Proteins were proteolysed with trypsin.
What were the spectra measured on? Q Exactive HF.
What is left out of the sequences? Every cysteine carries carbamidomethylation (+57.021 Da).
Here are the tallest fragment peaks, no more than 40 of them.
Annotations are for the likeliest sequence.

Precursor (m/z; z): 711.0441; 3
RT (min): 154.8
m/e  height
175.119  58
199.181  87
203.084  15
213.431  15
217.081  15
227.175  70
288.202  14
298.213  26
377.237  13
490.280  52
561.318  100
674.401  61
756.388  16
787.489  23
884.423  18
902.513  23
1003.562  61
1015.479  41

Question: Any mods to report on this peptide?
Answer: No, nothing to report.

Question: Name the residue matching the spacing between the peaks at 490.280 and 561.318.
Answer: The gap equals 71.038 and corresponds to alanine (A), which has a residue mass of 71.037.

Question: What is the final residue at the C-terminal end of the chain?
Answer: Arginine, written R.

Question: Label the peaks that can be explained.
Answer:
y1: 175.119
y2: 288.202
y4: 490.280
y5: 561.318
y6: 674.401
y7: 787.489
y8: 902.513
y9: 1003.562
b2: 227.175
b3: 298.213
b7: 756.388
b9: 1015.479
a2: 199.181
AM internal: 203.084
TD internal: 217.081

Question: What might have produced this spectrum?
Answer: ILAVDDEQMLTDLLAMALR
Probability: 0.99
Close rivals: nothing close